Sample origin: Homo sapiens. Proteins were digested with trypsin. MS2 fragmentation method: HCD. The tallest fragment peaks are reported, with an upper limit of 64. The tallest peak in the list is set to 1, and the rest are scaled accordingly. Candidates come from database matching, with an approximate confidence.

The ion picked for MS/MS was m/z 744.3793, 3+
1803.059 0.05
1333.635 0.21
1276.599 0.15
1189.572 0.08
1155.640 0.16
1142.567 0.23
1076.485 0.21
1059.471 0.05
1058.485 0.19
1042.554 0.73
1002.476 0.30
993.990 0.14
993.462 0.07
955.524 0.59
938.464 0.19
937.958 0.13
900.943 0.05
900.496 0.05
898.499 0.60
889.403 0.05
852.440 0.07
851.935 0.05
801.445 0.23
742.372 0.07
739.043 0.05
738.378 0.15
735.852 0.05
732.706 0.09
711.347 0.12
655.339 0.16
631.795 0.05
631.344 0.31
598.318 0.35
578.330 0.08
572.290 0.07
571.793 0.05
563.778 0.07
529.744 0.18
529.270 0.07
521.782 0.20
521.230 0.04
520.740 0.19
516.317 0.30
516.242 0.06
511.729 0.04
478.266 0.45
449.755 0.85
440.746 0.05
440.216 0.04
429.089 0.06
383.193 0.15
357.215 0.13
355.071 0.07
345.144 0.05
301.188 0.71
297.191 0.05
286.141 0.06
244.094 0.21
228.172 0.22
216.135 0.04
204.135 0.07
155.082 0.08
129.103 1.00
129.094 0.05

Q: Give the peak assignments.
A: y2 +GK 204.135; y3 +P 301.188; y5 +SK 516.317; y6 +D 631.344; y8 +GL 801.445; y9 +P 898.499; y9++ 449.755; y10 +G 955.524; y10++ 478.266; y11 +S 1042.554; y11++ 521.782; y12 +L 1155.640; y12++ 578.330; y18++ 851.935; y20++ +GN[Deamidated] 937.958; y21++ +E 1002.476; b2 +VK 228.172; b3 +E 357.215; b5 +GN[Deamidated] 529.270; b11 1076.485; b12 +L 1189.572; b13 +S 1276.599; b14 +G 1333.635; y1-H2O 129.103; y9-H2O++ 440.746; y19-NH3++ 900.943; b11-H2O 1058.485; b11-NH3 1059.471; b11-H2O++ 529.744; b16-NH3++ 735.852; precursor-H2O+++ 738.378; internal GP 155.082; internal SK 216.135; internal GLD 286.141; internal PGLD 383.193; internal PGLDSK 598.318; y18++ 13C 852.440; y20++ 13C 938.464

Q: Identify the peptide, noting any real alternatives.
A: VKEGN[Deamidated]GTSNSTLSGPGLDSKPGK [confident, 98%]

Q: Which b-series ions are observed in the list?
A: b2, b3, b5, b11, b12, b13 and b14.

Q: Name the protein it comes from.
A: Mediator of RNA polymerase II transcription subunit 1 (MED1, Q15648), residues 972 to 994.